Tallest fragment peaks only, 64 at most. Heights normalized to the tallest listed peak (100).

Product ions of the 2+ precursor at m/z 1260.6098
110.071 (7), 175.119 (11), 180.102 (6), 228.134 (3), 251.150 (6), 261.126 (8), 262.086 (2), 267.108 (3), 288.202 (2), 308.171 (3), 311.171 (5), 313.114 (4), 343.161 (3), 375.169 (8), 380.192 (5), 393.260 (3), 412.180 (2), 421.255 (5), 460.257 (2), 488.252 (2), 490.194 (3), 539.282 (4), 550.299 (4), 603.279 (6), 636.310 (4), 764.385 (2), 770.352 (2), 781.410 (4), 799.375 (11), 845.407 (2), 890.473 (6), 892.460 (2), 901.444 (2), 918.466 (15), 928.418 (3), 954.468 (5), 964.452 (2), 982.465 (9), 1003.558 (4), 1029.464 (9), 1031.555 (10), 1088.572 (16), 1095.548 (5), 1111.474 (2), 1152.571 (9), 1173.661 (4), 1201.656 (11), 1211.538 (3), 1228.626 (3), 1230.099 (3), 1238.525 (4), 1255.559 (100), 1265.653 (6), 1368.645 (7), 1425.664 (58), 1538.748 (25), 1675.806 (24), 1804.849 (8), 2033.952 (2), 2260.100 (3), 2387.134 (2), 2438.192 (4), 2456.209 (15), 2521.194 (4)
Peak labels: 175.119 y1; 288.202 y2; 636.310 y5; 799.375 y6; 928.418 y7; 1029.464 y8; 1255.559 y10; 1368.645 y11; 1425.664 y12; 1538.748 y13; 1675.806 y14; 1804.849 y15; 2260.100 y19; 261.126 b2; 375.169 b3; 488.252 b4; 603.279 b5; 845.407 b7; 982.465 b8; 1095.548 b9; 1152.571 b10; 1265.653 b11; 1238.525 y10-NH3; 311.171 b3-CH4SO; 539.282 b5-CH4SO; 781.410 b7-CH4SO; 918.466 b8-CH4SO; 964.452 b8-H2O; 1031.555 b9-CH4SO; 1088.572 b10-CH4SO; 1201.656 b11-CH4SO; 460.257 a4; 954.468 a8; 228.134 int. NL; 251.150 int. HL; 262.086 int. M(ox)N; 267.108 int. EH; 308.171 int. HLG; 343.161 int. NLD; 380.192 int. LEH; 421.255 int. HLGI; 490.194 int. M(ox)NLD; 110.071 imm H
Candidates, best first: {"LM(ox)NLDLEHLGIPETEYSC(cam)TIR": 0.99}
Modifications: oxidation on M2 and carbamidomethylation on C18
Bond coverage: 16 of 20
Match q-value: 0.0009
Precursor neutral mass: 2519.205 Da
Order not shown by the fragments: L1-M2, P12-E13, S17-T19

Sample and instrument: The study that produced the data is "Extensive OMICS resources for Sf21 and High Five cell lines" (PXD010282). Species listed for the study: Spodoptera frugiperda and Trichoplusia ni. Conditions of this sample: strain: Sf21; material: cells; extract: tryptic peptides, high pH reversed-phase prefractionated; method: MaxQuant Andromeda peak list, HCD FTMS. Cleavage enzyme: trypsin. Fragment peaks have been charge-reduced to 1+ wherever their charge could be determined.